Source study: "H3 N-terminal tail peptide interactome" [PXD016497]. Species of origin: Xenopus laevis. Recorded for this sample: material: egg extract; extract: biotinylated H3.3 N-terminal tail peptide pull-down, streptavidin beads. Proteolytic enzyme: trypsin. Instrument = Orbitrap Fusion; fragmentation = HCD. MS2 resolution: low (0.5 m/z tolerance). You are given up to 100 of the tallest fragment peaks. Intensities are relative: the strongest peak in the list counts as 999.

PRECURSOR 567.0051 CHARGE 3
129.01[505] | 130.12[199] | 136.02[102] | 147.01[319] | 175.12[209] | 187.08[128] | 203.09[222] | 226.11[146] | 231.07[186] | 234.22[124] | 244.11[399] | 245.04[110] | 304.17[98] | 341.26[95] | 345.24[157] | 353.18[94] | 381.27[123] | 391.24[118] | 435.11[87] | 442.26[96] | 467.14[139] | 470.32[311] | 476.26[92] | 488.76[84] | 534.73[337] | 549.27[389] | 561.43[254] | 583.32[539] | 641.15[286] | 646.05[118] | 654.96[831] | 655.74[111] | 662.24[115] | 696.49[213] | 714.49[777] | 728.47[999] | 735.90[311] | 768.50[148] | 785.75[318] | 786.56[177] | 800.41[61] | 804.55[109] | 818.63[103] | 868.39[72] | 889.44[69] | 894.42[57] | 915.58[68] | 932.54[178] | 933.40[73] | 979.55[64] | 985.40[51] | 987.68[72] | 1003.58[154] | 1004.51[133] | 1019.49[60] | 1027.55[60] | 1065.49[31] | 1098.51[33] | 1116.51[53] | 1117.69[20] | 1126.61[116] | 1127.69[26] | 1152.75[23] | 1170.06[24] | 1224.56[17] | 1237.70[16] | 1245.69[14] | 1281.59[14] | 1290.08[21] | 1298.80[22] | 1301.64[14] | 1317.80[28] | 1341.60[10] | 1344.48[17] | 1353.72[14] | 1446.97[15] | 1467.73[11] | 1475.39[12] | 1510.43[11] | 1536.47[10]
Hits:
* RVTILIAQQREFPK (99%)
PTMs: none
Molecular formula: C77H131N23O20
Theoretical neutral mass: 1697.9941 Da
Precursor mass error: -0.4 ppm
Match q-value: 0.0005
Residues whose order the peaks leave open: R1-I4, Q9-E11
Fragment matches:
* 147.01 = y1
* 244.11 = y2
* 391.24 = y3
* 804.55 = y6
* 932.54 = y7
* 467.14 = y7 2+
* 1003.58 = y8
* 1116.51 = y9
* 470.32 = b4
* 583.32 = b5
* 696.49 = b6
* 654.96 = b11 2+
* 728.47 = b12 2+
* 226.11 = y2-H2O
* 646.05 = b11-H2O 2+
* 933.40 = y7 13C
* 1117.69 = y9 13C